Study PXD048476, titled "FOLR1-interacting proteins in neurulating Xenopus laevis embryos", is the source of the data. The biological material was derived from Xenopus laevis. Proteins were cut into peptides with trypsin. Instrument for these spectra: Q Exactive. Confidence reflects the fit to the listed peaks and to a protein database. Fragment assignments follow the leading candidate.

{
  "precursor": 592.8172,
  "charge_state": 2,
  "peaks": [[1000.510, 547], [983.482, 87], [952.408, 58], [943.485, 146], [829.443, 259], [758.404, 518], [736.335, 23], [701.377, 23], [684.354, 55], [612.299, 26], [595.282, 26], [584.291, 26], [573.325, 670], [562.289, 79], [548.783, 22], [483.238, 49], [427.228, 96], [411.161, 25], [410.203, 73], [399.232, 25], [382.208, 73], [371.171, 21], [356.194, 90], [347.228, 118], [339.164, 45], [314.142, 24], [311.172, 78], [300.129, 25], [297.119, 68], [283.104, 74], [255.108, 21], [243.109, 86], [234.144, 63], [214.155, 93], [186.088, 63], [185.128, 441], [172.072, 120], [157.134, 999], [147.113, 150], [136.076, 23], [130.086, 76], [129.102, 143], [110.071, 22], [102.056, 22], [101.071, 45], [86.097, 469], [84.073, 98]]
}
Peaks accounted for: y1 147.113; y3 347.228; y5 573.325; y6 701.377; y7 758.404; y8 829.443; y9 943.485; y10 1000.510; b2 185.128; b4 356.194; b5 427.228; b7 612.299; y1-H2O 129.102; y1-NH3 130.086; y6-NH3 684.354; y10-NH3 983.482; y11-NH3^2+ 548.783; b4-NH3 339.164; b5-NH3 410.203; b7-NH3 595.282; a2 157.134; a3 214.155; a5 399.232; int GN 172.072; int NA 186.088; int GNA 243.109; int GNAG 300.129; imm(L/I) 86.097; imm(Q) 101.071; imm(E) 102.056
Candidate: ALGNAGQPESIK
Probability correct: 0.99
Modified residues: none; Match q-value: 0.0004; Neutral mass: 1183.620 Da